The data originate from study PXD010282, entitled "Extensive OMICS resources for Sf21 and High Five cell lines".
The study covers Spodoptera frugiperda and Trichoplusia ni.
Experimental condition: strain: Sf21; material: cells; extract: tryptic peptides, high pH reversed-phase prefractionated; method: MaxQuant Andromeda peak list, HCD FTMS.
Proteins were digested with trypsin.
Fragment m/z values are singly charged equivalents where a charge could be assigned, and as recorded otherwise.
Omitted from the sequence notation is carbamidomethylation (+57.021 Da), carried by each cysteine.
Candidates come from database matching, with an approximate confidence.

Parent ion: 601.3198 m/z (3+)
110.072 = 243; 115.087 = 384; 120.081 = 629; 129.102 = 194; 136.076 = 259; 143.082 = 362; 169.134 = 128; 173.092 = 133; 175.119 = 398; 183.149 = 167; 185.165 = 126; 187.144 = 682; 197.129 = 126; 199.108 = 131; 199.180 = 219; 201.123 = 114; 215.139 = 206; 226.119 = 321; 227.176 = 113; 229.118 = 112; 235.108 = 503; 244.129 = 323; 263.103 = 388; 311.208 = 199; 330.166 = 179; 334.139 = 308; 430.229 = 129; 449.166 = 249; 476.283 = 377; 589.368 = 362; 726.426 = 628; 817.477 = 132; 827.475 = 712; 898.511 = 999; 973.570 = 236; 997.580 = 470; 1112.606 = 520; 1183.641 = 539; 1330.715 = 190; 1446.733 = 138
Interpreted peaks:
m/z 175.119: y1
m/z 476.283: y4
m/z 589.368: y5
m/z 726.426: y6
m/z 827.475: y7
m/z 898.511: y8
m/z 997.580: y9
m/z 1112.606: y10
m/z 1183.641: y11
m/z 1330.715: y12
m/z 143.082: b2
m/z 244.129: b3
m/z 226.119: b3-H2O
m/z 115.087: a2
m/z 173.092: internal-AT
m/z 187.144: internal-TL-CO
m/z 197.129: internal-TL-H2O
m/z 201.123: internal-LS
m/z 215.139: internal-TL
m/z 229.118: internal-LD
m/z 235.108: internal-DF-CO
m/z 263.103: internal-DF
m/z 330.166: internal-TLD
m/z 334.139: internal-DFA
m/z 449.166: internal-DFAD
m/z 110.072: imm(H)
m/z 120.081: imm(F)
ID: AATLDFADVATHLSTLR [99%]
PTMs: none | Cleavages seen: 12 of 16 | Residues the ladder does not order: L4-D5, S14-L16